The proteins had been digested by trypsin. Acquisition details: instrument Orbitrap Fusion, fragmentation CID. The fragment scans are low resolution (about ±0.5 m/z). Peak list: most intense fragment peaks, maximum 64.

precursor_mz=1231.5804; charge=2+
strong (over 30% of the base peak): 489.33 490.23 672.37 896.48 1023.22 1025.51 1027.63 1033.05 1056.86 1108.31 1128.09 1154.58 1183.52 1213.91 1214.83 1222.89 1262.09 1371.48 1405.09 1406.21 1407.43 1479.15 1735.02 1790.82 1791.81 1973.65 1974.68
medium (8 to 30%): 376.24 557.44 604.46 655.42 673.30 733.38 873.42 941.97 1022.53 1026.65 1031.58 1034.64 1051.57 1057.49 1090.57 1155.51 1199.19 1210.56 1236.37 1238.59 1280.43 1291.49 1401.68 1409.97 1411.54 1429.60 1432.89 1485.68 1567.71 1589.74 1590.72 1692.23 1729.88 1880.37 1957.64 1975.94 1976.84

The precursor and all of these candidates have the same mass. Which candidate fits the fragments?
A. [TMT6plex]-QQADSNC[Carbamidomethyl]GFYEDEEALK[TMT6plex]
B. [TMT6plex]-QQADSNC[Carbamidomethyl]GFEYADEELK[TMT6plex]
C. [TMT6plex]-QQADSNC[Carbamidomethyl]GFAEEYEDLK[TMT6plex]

C
Compare the matched b and y ions: 12 for A, 12 for B and 18 for C.

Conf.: 0.99
Annotated peaks:
b4: 672.37
y13: 1790.82
y2: 489.33
y13 M+1: 1791.81
p-18^2: 1222.89
b15: 1973.65
y6: 1025.51
y7: 1154.58
y5: 896.48
b4 M+1: 673.30
y11 M+1: 1590.72
y6 M+1: 1026.65
y3: 604.46
y1: 376.24
y11: 1589.74
b8: 1090.57
y10: 1429.60
b3: 557.44
b10-17: 1291.49
y7 M+1: 1155.51
b6: 873.42
y15: 1976.84
y4: 733.38
b4-17: 655.42